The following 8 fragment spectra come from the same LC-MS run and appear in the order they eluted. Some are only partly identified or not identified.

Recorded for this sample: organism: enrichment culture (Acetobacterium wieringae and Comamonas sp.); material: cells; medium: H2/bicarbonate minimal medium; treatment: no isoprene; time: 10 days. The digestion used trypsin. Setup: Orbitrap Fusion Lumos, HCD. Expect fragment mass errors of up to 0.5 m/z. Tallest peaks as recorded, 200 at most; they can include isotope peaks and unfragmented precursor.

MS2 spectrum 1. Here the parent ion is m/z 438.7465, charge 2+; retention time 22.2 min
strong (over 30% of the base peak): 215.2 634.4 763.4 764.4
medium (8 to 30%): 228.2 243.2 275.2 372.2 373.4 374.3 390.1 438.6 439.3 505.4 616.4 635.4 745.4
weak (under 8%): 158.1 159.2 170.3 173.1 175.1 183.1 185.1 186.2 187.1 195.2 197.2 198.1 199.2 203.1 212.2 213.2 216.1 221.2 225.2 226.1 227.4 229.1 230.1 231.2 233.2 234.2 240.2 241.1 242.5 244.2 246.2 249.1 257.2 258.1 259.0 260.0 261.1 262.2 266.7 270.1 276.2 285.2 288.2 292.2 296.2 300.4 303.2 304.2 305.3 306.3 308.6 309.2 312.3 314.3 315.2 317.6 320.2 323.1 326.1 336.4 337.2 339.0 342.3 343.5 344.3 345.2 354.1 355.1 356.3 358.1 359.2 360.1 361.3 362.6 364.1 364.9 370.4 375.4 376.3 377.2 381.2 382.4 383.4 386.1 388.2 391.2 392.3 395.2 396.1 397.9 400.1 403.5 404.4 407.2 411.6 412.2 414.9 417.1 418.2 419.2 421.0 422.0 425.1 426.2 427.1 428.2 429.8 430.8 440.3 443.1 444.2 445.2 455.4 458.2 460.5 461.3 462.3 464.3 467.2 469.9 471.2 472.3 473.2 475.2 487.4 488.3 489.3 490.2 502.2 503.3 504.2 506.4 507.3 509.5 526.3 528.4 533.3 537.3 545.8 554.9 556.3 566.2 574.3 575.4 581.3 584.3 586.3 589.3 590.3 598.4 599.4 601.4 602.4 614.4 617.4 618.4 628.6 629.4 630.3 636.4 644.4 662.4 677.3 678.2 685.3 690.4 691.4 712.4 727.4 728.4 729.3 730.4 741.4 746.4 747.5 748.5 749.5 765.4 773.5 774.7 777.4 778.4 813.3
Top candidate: IEEMVKK
ID confidence: 85%
Share of listed intensity explained: 60%; Bonds covered: 5 of 6; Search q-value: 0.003; Precursor neutral mass: 875.478 Da; Order not fixed by the main ion series: none
Marked peaks: a2+ at 215.2, b2+ at 243.2, y2-H2O+ at 257.2, y2+ at 275.2, b3+ at 372.2, y3+ at 374.3, y3+ isotope at 375.4, y6++ at 382.4, p-H2O++ at 429.8, y4-NH3+ at 488.3, b4+ at 503.3, b4+ isotope at 504.2, y4+ at 505.4, y4+ isotope at 506.4, y5-H2O+ at 616.4, y5+ at 634.4, y5+ isotope at 635.4, y6-H2O+ at 745.4, y6+ at 763.4, y6+ isotope at 764.4

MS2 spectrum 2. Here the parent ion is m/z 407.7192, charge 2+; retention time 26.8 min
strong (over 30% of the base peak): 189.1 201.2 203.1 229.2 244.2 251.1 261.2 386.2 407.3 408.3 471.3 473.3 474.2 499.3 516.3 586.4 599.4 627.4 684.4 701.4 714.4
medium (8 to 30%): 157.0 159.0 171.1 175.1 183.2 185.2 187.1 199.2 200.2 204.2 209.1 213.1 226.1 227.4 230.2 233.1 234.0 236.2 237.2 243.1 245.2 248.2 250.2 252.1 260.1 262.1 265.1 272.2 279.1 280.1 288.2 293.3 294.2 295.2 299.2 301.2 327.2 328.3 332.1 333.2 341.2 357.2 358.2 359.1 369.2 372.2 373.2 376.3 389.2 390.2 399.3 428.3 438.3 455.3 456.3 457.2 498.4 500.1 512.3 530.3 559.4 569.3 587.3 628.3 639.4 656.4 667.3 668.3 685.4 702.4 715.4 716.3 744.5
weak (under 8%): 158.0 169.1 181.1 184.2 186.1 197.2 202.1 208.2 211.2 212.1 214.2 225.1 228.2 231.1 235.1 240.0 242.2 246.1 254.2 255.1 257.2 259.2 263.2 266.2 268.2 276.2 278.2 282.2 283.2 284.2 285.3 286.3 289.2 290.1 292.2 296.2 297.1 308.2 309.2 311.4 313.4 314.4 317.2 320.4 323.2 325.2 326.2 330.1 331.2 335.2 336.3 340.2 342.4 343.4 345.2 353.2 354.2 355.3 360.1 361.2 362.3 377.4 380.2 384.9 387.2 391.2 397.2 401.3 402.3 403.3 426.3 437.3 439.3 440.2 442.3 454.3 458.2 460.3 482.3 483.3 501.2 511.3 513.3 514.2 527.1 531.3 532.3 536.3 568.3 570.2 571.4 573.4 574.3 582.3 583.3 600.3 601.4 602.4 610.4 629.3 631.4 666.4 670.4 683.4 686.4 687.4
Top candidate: ASSLPDPK
ID confidence: 90%
Share of listed intensity explained: 5%; Bonds covered: 3 of 7; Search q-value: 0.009; Precursor neutral mass: 813.424 Da; Order not fixed by the main ion series: A1-S2, L4-D6, P7-K8
Marked peaks: b2+ at 159.0, y2+ at 244.2, b4-H2O+ or y3-H2O+ at 341.2, b5-H2O+ or y4-H2O+ at 438.3, y4+ or b5+ at 456.3, y5+ at 569.3, y6+ at 656.4

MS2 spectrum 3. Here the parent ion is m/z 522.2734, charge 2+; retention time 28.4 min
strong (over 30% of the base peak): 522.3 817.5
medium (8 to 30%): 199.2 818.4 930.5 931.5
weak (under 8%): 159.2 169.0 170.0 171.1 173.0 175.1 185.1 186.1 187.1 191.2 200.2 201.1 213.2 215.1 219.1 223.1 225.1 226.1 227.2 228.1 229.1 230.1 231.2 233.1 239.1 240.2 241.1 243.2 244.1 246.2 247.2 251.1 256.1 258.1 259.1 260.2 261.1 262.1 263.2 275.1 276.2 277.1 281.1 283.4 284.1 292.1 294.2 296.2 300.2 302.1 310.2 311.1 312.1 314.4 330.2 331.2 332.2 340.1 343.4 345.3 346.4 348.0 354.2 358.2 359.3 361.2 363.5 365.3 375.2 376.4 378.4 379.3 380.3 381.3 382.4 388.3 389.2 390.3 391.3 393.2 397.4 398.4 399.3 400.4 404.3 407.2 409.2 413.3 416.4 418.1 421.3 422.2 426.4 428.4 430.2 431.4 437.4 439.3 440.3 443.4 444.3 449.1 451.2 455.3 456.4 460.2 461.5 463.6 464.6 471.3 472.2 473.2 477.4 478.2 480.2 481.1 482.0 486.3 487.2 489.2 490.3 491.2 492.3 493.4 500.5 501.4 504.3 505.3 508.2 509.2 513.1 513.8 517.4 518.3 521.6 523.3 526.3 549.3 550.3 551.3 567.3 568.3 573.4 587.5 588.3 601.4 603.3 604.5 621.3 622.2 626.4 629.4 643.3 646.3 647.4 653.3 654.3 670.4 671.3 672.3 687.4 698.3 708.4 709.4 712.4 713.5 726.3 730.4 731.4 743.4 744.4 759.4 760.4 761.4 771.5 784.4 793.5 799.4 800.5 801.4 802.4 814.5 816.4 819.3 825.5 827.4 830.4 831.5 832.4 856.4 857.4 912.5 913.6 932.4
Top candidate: ILSYQEYK
ID confidence: 95%
Share of listed intensity explained: 34%; Bonds covered: 6 of 7; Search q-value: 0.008; Precursor neutral mass: 1042.532 Da; Order not fixed by the main ion series: Y7-K8
Marked peaks: a2+ at 199.2, b2+ at 227.2, y2+ at 310.2, y3-H2O+ at 421.3, y3-H2O+ isotope at 422.2, y3+ at 439.3, y4-NH3+ at 550.3, y4-NH3+ isotope at 551.3, y4+ at 567.3, y4+ isotope at 568.3, b5-NH3+ at 588.3, y5+ at 730.4, y5+ isotope at 731.4, y6-H2O+ at 799.4, y6+ at 817.5, y6+ isotope at 818.4, y7-H2O+ at 912.5, y7+ at 930.5, y7+ isotope at 931.5

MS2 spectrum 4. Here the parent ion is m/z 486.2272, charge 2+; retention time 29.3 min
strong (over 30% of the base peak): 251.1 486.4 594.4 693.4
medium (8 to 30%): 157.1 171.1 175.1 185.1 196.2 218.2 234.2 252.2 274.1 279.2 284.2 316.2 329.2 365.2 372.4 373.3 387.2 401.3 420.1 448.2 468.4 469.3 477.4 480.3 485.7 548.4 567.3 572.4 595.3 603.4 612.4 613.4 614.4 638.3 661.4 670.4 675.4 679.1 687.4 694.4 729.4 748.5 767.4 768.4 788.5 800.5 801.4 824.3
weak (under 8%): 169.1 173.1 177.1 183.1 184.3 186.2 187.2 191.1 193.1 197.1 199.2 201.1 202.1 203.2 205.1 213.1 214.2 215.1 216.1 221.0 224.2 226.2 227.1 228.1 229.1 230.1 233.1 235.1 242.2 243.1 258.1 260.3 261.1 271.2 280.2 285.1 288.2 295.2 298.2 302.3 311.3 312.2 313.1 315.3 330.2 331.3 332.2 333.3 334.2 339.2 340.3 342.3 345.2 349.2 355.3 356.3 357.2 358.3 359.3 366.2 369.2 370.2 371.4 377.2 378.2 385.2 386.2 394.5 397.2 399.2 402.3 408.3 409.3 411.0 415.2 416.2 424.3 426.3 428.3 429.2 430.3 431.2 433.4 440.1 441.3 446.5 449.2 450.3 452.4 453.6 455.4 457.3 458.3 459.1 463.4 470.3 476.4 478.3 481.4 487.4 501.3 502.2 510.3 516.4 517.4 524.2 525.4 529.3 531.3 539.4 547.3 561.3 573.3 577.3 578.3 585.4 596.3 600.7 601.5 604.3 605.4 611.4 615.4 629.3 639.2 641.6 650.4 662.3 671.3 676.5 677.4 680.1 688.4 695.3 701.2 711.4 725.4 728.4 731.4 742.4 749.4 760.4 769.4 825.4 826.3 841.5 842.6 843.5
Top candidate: DYVNDFAK
ID confidence: 90%
Share of listed intensity explained: 18%; Bonds covered: 5 of 7; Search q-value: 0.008; Precursor neutral mass: 970.440 Da; Order not fixed by the main ion series: D1-Y2, A7-K8
Marked peaks: y2+ at 218.2, a2+ at 251.1, b2+ at 279.2, y3+ at 365.2, p-H2O++ at 477.4, y4+ at 480.3, y4+ isotope at 481.4, y5+ at 594.4, y5+ isotope at 595.3, y6+ at 693.4, y6+ isotope at 694.4

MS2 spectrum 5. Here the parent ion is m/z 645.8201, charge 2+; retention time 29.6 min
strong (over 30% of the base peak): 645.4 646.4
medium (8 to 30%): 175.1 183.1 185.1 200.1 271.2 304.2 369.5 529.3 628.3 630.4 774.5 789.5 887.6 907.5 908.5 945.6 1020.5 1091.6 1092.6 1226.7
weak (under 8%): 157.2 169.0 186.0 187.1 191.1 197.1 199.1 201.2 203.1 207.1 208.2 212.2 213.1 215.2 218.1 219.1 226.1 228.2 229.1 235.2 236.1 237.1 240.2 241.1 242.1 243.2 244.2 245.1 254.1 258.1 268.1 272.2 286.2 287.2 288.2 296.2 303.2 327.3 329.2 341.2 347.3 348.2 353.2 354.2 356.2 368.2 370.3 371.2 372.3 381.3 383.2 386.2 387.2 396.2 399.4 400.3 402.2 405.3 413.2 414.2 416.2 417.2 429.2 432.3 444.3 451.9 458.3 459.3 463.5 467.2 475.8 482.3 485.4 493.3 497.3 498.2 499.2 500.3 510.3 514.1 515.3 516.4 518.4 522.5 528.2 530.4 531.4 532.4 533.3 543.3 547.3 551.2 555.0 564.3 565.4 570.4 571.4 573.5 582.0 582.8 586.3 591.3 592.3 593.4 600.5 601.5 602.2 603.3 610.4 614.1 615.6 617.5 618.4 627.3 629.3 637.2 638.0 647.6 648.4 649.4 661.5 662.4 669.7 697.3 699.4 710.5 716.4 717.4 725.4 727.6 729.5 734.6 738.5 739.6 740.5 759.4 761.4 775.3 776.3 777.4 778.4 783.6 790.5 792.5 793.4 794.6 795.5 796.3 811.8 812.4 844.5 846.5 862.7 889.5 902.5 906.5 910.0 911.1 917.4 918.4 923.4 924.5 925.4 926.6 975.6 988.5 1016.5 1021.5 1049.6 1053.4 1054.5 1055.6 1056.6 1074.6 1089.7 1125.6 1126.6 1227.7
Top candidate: AQAIDMNAESLK
ID confidence: 85%
Share of listed intensity explained: 16%; Bonds covered: 7 of 11; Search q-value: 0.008; Precursor neutral mass: 1289.626 Da; Order not fixed by the main ion series: A1-Q2, A8-E9, S10-K12
Marked peaks: b2-NH3+ at 183.1, b2+ at 200.1, b3-NH3+ at 254.1, b3+ at 271.2, y3+ at 347.3, a4+ at 356.2, b5-NH3+ at 482.3, b5+ at 499.2, y5+ at 547.3, b6+ at 630.4, y6+ at 661.5, y7+ at 792.5, y7+ isotope at 793.4, y8+ at 907.5, y8+ isotope at 908.5, y9+ at 1020.5, y9+ isotope at 1021.5, y10+ at 1091.6, y10+ isotope at 1092.6

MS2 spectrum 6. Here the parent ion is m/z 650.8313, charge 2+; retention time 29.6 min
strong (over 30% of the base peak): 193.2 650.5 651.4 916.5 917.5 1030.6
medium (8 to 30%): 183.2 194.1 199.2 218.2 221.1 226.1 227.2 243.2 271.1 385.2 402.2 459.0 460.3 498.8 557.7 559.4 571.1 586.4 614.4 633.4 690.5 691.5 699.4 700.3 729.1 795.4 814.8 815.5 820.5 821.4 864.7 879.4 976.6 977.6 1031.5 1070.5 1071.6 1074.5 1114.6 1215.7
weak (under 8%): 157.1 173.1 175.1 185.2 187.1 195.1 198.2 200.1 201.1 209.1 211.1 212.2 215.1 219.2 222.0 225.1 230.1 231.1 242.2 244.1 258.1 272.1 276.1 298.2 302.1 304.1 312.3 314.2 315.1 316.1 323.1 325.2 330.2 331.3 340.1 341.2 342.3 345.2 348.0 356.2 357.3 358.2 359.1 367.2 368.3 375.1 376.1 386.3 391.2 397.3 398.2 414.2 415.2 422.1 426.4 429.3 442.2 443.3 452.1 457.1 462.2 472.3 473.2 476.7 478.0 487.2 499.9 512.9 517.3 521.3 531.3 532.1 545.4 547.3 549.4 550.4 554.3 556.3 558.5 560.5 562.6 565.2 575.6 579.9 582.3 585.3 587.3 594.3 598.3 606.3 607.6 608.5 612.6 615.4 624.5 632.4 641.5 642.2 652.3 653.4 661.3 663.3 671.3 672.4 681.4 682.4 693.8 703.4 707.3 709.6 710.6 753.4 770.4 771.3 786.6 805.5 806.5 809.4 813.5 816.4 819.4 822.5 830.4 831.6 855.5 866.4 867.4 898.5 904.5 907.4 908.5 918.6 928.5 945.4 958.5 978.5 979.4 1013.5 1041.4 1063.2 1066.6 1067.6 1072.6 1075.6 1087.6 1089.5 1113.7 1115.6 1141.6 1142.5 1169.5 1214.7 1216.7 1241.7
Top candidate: unidentified
Precursor neutral mass: 1299.648 Da

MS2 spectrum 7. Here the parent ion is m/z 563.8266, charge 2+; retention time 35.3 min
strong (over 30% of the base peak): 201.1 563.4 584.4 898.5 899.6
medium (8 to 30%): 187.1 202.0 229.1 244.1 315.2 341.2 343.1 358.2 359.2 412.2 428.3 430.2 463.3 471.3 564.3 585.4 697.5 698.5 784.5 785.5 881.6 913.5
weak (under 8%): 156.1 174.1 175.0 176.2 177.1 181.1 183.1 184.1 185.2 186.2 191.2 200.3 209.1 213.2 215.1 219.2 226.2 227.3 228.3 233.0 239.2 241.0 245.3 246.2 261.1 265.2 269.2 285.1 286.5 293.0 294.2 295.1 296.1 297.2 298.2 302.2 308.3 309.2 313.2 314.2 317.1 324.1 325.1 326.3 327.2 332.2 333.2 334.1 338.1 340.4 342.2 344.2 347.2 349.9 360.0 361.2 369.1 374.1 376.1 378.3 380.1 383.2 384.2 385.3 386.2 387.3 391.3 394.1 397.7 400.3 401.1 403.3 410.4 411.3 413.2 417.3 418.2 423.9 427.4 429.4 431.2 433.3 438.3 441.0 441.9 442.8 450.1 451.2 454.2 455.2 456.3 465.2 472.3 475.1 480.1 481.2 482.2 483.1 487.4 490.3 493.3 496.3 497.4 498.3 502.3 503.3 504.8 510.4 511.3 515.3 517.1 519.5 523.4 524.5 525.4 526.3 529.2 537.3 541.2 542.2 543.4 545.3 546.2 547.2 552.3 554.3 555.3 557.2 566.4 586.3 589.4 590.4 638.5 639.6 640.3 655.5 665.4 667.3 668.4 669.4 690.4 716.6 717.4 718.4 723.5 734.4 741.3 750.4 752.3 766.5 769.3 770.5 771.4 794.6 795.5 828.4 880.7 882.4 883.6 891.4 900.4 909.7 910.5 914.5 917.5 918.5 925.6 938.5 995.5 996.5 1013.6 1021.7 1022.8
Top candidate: DINSLILNPK
ID confidence: 98%
Share of listed intensity explained: 44%; Bonds covered: 7 of 9; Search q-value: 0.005; Precursor neutral mass: 1125.639 Da; Order not fixed by the main ion series: D1-I2, P9-K10
Marked peaks: a2+ at 201.1, b2+ at 229.1, y2+ at 244.1, a3+ at 315.2, y3-NH3+ at 341.2, b3+ at 343.1, y3+ at 358.2, y3+ isotope at 359.2, b4-H2O+ at 412.2, b4+ at 430.2, b4+ isotope at 431.2, y4+ at 471.3, y4+ isotope at 472.3, b5+ at 543.4, y5+ at 584.4, y5+ isotope at 585.4, y6+ at 697.5, y6+ isotope at 698.5, y7+ at 784.5, y7+ isotope at 785.5, y8-NH3+ at 881.6, y8-NH3+ isotope at 882.4, y8+ at 898.5, y8+ isotope at 899.6

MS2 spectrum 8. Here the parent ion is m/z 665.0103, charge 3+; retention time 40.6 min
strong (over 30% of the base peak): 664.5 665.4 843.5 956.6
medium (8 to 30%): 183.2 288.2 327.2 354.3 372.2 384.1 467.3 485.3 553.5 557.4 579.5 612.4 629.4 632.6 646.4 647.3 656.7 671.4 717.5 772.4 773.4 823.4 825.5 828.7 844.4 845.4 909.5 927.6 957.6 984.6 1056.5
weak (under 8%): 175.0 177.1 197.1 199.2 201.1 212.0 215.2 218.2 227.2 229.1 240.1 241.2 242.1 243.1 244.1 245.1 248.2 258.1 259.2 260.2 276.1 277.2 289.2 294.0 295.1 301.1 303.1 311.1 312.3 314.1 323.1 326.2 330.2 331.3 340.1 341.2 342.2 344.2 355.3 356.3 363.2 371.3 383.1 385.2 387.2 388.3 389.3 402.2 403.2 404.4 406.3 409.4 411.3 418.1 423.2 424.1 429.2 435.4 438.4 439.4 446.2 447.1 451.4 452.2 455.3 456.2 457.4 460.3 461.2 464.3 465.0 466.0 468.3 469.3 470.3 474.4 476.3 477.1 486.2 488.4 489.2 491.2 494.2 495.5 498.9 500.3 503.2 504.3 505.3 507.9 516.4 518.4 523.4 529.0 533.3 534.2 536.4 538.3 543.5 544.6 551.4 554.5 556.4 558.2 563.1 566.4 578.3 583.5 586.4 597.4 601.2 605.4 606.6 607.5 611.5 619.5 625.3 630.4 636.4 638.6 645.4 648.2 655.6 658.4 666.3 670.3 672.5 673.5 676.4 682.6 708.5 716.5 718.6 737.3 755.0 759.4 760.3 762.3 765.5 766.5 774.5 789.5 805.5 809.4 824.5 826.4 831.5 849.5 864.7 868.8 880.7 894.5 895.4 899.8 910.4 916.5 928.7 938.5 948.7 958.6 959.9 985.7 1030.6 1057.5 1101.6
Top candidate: no reliable match
Precursor neutral mass: 1992.009 Da